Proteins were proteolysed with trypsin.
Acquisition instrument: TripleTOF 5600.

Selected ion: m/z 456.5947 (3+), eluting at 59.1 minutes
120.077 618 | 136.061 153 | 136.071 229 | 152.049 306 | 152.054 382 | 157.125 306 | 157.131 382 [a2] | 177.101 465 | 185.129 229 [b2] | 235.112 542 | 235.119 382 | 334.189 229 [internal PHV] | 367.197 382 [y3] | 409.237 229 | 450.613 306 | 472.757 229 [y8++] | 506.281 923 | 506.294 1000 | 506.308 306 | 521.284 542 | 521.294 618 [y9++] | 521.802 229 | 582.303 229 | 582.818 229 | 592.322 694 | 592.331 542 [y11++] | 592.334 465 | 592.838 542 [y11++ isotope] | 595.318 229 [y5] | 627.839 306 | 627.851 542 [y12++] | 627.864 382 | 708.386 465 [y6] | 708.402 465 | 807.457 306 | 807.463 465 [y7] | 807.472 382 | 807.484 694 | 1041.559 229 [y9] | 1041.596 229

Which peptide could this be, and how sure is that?
LAAAPHVIIDGYK (99%)

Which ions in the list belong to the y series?
y3, y5, y6, y7, y8, y9, y11 and y12.